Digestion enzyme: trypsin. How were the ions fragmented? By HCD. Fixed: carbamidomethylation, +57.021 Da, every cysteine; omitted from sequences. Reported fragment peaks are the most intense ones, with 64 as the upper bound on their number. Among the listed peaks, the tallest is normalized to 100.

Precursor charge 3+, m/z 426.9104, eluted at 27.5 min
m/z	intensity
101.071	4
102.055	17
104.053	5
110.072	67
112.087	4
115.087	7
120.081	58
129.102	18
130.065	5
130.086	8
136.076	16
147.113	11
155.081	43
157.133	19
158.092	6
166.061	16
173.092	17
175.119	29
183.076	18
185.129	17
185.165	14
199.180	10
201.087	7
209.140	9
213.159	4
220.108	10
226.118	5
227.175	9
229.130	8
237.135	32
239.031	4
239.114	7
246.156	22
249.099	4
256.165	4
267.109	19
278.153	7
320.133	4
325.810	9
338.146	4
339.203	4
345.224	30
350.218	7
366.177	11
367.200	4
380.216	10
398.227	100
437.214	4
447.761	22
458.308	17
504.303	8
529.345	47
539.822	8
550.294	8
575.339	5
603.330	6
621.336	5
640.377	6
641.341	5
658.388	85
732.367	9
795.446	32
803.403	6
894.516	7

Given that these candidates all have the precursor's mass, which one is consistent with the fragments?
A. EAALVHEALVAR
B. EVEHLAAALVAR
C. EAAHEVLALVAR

Choose A, EAALVHEALVAR. Match counts for b and y ions: 15 for A, 6 for B and 9 for C.

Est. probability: 99%
What each peak is: 175.12 y1, 246.16 y2, 345.22 y3, 458.31 y4, 529.35 y5, 658.39 y6, 795.45 y7, 398.23 y7++, 894.52 y8, 447.76 y8++, 504.30 y9++, 539.82 y10++, 575.34 y11++, 201.09 b2, 621.34 b6, 158.09 y1-NH3, 229.13 y2-NH3, 640.38 y6-H2O, 183.08 b2-H2O, 367.20 b4-H2O, 603.33 b6-H2O, 732.37 b7-H2O, 803.40 b8-H2O, 102.06 a1, 173.09 a2, 157.13 AL-CO internal, 185.13 AL internal, 185.17 LV-CO internal, 209.14 VH-CO internal, 213.16 LV internal, 237.14 VH internal, 239.11 HE-CO internal, 249.10 HE-H2O internal, 256.17 AAL internal, 267.11 HE internal, 320.13 HEA-H2O internal, 338.15 HEA internal, 350.22 LVH internal, 366.18 VHE internal, 437.21 VHEA internal, 110.07 imm H, 112.09 imm R-NH3